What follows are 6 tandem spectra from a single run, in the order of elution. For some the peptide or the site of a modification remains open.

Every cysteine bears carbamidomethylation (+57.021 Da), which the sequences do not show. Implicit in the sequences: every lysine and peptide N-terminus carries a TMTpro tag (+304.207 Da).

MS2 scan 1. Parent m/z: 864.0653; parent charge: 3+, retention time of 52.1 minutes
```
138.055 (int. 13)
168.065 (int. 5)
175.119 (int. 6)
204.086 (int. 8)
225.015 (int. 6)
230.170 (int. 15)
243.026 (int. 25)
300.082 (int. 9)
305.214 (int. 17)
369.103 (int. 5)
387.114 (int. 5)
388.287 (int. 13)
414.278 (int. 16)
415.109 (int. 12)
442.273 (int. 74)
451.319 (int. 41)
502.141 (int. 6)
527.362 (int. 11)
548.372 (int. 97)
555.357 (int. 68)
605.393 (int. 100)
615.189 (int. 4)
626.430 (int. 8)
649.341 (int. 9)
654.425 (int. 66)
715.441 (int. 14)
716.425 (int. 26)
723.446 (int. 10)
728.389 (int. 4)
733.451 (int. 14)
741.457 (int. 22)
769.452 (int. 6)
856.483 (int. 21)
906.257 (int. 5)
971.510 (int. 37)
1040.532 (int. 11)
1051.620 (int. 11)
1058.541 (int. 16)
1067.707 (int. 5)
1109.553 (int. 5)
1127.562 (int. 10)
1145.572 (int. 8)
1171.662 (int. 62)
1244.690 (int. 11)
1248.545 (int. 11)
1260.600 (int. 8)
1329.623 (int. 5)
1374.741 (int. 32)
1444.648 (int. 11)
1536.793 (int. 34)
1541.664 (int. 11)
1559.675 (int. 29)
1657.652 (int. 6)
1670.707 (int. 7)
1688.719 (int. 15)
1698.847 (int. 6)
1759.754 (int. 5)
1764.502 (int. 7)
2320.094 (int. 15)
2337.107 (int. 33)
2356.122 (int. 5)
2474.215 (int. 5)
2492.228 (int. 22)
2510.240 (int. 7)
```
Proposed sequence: HIVSN[Deamidated]DS[Phospho]SDSDDEAQGPK
Assignment confidence: 0.90
Fragment ions: 451.319 y(1) | 548.372 y(2) | 605.393 y(3) | 733.451 y(4) | 442.273 b(1) | 555.357 b(2) | 654.425 b(3) | 741.457 b(4) | 856.483 b(5) | 971.510 b(6) | 1657.652 b(12) | 715.441 y(4)-H2O | 716.425 y(4)-NH3 | 1145.572 y(8)-H2O | 723.446 b(4)-H2O | 1040.532 b(7)-H3PO4 | 1127.562 b(8)-H3PO4 | 1329.623 b(10)-H3PO4 | 1444.648 b(11)-H3PO4 | 1559.675 b(12)-H3PO4 | 1688.719 b(13)-H3PO4 | 1759.754 b(14)-H3PO4 | 414.278 a(1) | 527.362 a(2) | 626.430 a(3) | 305.214 tag ion

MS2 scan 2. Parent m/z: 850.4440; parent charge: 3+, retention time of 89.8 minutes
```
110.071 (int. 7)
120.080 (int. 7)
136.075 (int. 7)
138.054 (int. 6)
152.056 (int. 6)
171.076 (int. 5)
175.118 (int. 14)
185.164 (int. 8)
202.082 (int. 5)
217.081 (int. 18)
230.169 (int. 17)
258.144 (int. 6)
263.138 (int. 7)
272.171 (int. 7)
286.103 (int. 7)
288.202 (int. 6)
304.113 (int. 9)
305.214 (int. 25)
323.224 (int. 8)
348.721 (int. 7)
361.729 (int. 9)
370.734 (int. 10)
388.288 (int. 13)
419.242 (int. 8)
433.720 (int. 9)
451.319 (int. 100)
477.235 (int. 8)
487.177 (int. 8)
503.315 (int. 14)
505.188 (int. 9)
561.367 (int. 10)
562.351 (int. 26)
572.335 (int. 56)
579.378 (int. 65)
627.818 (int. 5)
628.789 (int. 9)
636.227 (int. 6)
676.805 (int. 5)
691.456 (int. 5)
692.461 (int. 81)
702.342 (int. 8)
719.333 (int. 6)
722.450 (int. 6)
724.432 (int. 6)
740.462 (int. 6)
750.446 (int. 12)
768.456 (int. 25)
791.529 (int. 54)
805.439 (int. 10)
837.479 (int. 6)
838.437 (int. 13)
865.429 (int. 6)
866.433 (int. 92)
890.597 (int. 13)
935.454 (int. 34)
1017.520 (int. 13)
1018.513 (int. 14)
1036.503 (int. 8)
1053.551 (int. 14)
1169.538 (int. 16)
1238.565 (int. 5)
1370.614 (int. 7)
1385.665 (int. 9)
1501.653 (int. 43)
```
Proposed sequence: PTS[Phospho]PVSTDSNMSAVVIQK
Assignment confidence: 0.98
Fragment ions: 451.319 y(1) | 579.378 y(2) | 692.461 y(3) | 791.529 y(4) | 890.597 y(5) | 503.315 b(2) | 866.433 b(5) | 1169.538 b(8) | 1370.614 b(10) | 1501.653 b(11) | 561.367 y(2)-H2O | 562.351 y(2)-NH3 | 572.335 b(3)-H3PO4 | 768.456 b(5)-H3PO4 | 935.454 b(6)-H2O | 1036.503 b(7)-H2O | 1238.565 b(9)-H2O | 838.437 a(5) | 202.082 int SN | 217.081 int TD | 258.144 int SAV | 286.103 int STD-H2O | 304.113 int STD | 305.214 tag ion

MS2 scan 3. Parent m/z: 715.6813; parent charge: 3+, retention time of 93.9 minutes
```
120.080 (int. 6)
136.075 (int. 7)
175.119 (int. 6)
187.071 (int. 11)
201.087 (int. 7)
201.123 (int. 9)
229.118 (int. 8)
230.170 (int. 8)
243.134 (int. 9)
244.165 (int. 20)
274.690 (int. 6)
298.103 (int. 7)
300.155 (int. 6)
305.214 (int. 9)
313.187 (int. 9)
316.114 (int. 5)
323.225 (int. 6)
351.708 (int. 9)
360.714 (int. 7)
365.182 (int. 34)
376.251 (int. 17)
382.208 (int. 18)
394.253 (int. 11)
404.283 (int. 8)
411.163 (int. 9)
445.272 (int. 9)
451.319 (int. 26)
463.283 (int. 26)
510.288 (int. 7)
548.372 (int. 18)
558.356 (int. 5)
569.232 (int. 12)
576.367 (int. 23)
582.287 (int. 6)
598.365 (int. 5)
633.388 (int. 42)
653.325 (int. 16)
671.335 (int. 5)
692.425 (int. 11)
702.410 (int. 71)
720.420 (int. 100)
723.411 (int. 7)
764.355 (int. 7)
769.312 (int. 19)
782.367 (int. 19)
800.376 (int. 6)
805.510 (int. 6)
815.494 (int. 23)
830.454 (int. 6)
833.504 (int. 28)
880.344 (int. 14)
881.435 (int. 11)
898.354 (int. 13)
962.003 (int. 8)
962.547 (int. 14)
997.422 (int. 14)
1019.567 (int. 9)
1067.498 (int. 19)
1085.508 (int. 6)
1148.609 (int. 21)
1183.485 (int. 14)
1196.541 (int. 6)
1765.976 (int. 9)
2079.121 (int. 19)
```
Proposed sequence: SLQSLEAS[Phospho]LHAMESTR isolated at M+1
Assignment confidence: 0.30
Competing matches: SLQSLEASLHAMES[Phospho]TR isolated at M+1, 0.05
Localization is not certain.
Fragment ions for the first candidate: 175.119 y(1) | 633.388 b(3) | 720.420 b(4) | 833.504 b(5) | 962.547 b(6) | 702.410 b(4)-H2O | 815.494 b(5)-H2O | 692.425 a(4) | 805.510 a(5) | 305.214 tag ion

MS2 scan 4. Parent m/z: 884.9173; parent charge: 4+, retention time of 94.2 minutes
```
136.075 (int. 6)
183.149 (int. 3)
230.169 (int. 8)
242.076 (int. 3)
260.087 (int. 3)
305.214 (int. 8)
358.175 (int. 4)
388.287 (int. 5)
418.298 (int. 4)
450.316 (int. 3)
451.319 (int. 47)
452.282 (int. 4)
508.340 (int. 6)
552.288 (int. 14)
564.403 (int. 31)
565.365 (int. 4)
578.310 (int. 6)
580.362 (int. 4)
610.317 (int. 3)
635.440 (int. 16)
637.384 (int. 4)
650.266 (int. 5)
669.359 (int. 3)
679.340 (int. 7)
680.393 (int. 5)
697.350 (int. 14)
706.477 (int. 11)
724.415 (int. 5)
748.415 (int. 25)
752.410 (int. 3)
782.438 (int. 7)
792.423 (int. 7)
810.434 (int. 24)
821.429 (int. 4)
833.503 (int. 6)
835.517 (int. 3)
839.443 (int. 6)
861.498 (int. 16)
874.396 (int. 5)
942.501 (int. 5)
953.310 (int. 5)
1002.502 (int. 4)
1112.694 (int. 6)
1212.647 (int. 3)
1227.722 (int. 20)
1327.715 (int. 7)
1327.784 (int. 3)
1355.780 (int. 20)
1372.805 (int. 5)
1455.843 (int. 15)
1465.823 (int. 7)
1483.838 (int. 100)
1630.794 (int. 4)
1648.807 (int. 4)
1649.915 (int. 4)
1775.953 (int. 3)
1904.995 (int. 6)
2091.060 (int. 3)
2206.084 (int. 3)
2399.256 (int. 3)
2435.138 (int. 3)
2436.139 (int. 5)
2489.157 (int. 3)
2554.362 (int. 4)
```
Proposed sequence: TGDLGIPPNPEDRS[Phospho]PSPEPIY[Phospho]N[Deamidated]SEGK isolated at M+1
Assignment confidence: 0.85
Fragment ions: 451.319 y(1) | 508.340 y(2) | 637.384 y(3) | 724.415 y(4) | 839.443 y(5) | 578.310 b(3) | 748.415 b(5) | 861.498 b(6) | 821.429 y(5)-H2O | 833.503 a(6) | 136.075 Y immonium | 305.214 tag ion

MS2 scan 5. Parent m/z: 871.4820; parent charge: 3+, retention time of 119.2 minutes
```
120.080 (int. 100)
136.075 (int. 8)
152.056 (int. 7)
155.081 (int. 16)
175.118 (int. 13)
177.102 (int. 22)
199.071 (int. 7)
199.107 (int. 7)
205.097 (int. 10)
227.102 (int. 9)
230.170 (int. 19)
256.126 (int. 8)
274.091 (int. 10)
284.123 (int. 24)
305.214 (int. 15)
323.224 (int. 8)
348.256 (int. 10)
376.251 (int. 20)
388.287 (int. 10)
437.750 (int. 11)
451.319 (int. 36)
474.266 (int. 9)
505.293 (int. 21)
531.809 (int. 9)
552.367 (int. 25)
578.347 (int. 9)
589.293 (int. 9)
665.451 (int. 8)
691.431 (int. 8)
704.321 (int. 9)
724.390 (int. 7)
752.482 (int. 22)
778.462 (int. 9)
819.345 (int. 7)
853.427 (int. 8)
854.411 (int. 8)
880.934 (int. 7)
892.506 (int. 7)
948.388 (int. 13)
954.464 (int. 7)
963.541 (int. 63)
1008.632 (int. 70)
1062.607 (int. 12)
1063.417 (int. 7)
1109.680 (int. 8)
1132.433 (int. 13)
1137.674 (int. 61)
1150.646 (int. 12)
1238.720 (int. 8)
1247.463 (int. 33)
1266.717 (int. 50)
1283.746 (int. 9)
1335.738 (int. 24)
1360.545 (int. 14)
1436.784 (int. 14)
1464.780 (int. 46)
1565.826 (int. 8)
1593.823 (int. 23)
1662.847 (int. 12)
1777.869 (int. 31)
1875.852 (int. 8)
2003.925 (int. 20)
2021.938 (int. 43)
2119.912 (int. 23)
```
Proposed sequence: ATTLSNAVSSLAS[Phospho]TGLSLTK isolated at M+2
Assignment confidence: 0.40
Competing matches: ATTLSNAVSSLAST[Phospho]GLSLTK isolated at M+2, 0.25; ATTLSNAVSS[Phospho]LASTGLSLTK isolated at M+2, 0.20; ATTLSNAVS[Phospho]SLASTGLSLTK isolated at M+2, 0.15
Localization is not certain.
Fragment ions for the first candidate: 451.319 y(1) | 552.367 y(2) | 665.451 y(3) | 752.482 y(4) | 376.251 b(1) | 578.347 b(3) | 691.431 b(4) | 778.462 b(5) | 892.506 b(6) | 963.541 b(7) | 1062.607 b(8) | 348.256 a(1) | 305.214 tag ion

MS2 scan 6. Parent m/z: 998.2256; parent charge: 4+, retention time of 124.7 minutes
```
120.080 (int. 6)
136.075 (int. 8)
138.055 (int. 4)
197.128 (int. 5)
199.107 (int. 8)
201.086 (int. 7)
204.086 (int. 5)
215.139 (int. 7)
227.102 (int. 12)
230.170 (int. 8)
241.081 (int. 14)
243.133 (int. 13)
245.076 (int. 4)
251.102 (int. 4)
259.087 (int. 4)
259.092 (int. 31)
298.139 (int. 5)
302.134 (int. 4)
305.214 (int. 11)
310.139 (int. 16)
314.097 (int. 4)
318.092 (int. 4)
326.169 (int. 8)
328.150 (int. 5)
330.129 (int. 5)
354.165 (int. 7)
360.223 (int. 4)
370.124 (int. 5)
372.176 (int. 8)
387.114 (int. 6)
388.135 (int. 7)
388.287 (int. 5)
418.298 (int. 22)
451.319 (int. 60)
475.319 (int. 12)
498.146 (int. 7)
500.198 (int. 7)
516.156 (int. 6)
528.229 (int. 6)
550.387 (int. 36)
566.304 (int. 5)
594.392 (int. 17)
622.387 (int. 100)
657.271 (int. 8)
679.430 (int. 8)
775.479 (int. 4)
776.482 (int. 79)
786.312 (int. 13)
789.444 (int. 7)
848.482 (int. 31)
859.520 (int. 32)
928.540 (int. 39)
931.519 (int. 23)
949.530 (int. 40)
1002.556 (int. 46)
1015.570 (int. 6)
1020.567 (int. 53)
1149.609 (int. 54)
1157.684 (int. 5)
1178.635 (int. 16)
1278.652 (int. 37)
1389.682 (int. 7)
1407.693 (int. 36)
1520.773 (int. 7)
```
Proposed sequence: IGFPETAEEELEEIASENSDS[Phospho]IYSSTPEVK isolated at M+1
Assignment confidence: 0.25
Competing matches: IGFPETAEEELEEIAS[Phospho]ENSDSIYSSTPEVK isolated at M+1, 0.25; IGFPETAEEELEEIASENS[Phospho]DSIYSSTPEVK isolated at M+1, 0.20; IGFPETAEEELEEIASEN[Deamidated]SDSIYS[Phospho]STPEVK, 0.10
Fragment ions for the first candidate: 451.319 y(1) | 550.387 y(2) | 679.430 y(3) | 776.482 y(4) | 418.298 b(1) | 475.319 b(2) | 622.387 b(3) | 848.482 b(5) | 949.530 b(6) | 1020.567 b(7) | 1149.609 b(8) | 1278.652 b(9) | 1407.693 b(10) | 1520.773 b(11) | 859.520 y(5)-H2O | 931.519 b(6)-H2O | 1002.556 b(7)-H2O | 1389.682 b(10)-H2O | 594.392 a(3) | 199.107 int TP | 201.086 int AE | 215.139 int EL-CO | 227.102 int PE | 241.081 int EE-H2O | 243.133 int EL | 251.102 int YS | 259.092 int EE | 302.134 int ETA | 310.139 int PET-H2O | 326.169 int PEV | 328.150 int PET | 330.129 int AEE | 354.165 int EEL-H2O | 370.124 int EEE-H2O | 372.176 int EEL | 388.135 int EEE | 528.229 int PETAE | 657.271 int PETAEE | 120.080 F immonium | 136.075 Y immonium | 305.214 tag ion

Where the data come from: The biological material was derived from Mus musculus. Recorded for this sample: material: chondrocytes; extract: phosphopeptide enriched (Fe-NTA); fraction: 11. Enzymatic digestion was performed using trypsin. Which instrument? Orbitrap Fusion Lumos.